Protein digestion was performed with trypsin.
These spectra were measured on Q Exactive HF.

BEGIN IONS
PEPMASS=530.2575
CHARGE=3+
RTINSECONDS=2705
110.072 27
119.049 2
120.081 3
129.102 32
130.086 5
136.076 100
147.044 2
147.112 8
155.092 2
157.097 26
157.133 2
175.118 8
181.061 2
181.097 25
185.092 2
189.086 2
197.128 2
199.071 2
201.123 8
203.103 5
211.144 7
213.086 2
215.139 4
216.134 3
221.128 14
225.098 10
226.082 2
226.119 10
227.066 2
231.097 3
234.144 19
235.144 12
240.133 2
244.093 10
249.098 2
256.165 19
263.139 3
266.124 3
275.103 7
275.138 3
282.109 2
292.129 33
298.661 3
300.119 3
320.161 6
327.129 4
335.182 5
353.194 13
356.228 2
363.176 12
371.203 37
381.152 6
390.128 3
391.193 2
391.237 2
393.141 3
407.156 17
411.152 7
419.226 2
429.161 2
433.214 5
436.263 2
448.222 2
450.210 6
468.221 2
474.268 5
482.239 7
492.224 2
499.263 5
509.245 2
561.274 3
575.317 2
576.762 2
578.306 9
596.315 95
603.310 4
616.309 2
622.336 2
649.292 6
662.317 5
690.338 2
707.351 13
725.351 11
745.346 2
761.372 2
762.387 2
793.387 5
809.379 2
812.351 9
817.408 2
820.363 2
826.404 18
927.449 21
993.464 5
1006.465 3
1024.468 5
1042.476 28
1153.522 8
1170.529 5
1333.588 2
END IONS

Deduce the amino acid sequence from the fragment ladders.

Precursor neutral mass is 1587.751 Da (m/z 530.2575, charge state 3+).

Beginning at water plus a proton (19.018), read the y ions from the C-terminus:
y1 147.112: +128.094 = K
y2 234.144: +87.032 = S
y3 371.203: +137.059 = H
y4 499.263: +128.060 = Q
y5 596.315: +97.052 = P
y6 725.351: +129.036 = E
y7 826.404: +101.053 = T
y8 927.449: +101.045 = T
y9 1042.476: +115.027 = D
y10 1170.529: +128.053 = Q
y11 1333.588: +163.059 = Y
Between the last y ion and the whole peptide (MH+): 255.17 = maybe R + V; order not shown

b series, reading in from the N-terminus, initial value a proton (1.007):
b(n) 157.097: +156.090 = maybe R, or G + V; order not shown
b(n) 256.165: +99.068 = V
b(n) 419.226: +163.061 = Y
b(n) 662.317: +243.091 = maybe D + Q, or E + N, or G + W; order not shown

So far the sequence reads {156.090}VYQDTTEPQHSK, with masses in place of the unread parts.

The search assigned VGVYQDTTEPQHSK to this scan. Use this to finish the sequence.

VG accounts for the 156.090 gap (calc. 156.090).
Whole peptide: calculated 1587.753 Da, measured 1587.751.

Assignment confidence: firm, 99%
Marked peaks: 110.07 is imm(H) | 129.10 is a2 | 130.09 is y1-17 | 136.08 is imm(Y) | 147.11 is y1 | 157.10 is b2 | 185.09 is int. TT-18 | 203.10 is int. TT | 213.09 is int. TE-18 | 216.13 is y2-18 | 225.10 is int. HS | 226.12 is int. PQ | 231.10 is int. TE | 234.14 is y2 | 235.14 is int. VY-28 | 244.09 is int. QD | 256.17 is b3 | 263.14 is int. VY | 266.12 is int. QH | 292.13 is int. YQ | 298.66 is y5^2 | 320.16 is int. GVY | 353.19 is y3-18 | 363.18 is y6^2 | 371.20 is y3 | 407.16 is int. YQD | 419.23 is b4 | 448.22 is int. GVYQ | 450.21 is int. PQHS | 482.24 is y4-17 | 499.26 is y4 | 576.76 is y10-18^2 | 578.31 is y5-18 | 596.32 is y5 | 662.32 is b6 | 707.35 is y6-18 | 725.35 is y6 | 745.35 is y13^2 | 809.38 is y7-17 | 826.40 is y7 | 927.45 is y8 | 1024.47 is y9-18 | 1042.48 is y9 | 1153.52 is y10-17 | 1170.53 is y10 | 1333.59 is y11